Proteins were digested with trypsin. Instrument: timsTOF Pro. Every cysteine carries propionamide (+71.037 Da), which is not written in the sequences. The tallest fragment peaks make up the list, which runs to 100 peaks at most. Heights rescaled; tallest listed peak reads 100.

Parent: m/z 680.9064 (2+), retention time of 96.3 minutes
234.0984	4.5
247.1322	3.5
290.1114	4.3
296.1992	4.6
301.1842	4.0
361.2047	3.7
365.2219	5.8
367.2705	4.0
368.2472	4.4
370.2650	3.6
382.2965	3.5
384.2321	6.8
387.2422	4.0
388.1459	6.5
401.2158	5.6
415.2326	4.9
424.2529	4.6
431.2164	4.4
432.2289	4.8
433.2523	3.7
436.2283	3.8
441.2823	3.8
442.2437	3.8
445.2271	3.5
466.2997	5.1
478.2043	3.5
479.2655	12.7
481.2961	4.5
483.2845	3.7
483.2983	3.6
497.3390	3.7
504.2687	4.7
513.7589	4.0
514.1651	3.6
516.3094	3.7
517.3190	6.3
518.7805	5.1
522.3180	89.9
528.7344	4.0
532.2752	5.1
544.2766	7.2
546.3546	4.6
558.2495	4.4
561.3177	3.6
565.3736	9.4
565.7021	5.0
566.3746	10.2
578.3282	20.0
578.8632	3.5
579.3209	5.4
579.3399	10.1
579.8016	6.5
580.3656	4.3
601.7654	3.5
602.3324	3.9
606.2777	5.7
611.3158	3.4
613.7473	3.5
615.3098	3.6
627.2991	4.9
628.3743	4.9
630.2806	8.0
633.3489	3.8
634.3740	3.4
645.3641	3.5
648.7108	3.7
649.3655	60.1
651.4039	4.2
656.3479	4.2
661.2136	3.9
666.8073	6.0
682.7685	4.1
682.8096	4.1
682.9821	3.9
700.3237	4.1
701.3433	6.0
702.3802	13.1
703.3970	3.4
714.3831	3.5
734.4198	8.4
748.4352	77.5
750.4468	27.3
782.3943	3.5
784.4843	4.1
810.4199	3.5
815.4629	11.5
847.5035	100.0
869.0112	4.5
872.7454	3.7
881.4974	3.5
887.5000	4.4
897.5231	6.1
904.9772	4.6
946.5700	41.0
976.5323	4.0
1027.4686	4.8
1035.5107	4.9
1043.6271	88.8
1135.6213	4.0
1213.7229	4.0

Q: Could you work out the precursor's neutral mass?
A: Taking the proton mass 1.00728 off the m/z and then multiplying by 2 gives 1359.798 Da.

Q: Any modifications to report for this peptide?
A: No.

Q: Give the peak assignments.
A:
365.22	y3 +AFK
479.27	y4 +N
578.33	y5 +V
649.37	y6 +A
748.44	y7 +V
847.50	y8 +V
424.25	y8(2+)
946.57	y9 +V
1043.63	y10 +P
522.32	y10(2+)
578.86	y11(2+) +I
1213.72	y12 +G
415.23	b4
387.24	a4
296.20	internal PVV
466.30	internal PVVVA
565.37	internal PVVVAV

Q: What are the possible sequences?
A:
#1 FGIPVVVAVNAFK, 99%

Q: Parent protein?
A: C-1-tetrahydrofolate synthase, cytoplasmic (MTHFD1, P11586), residues 748 to 760.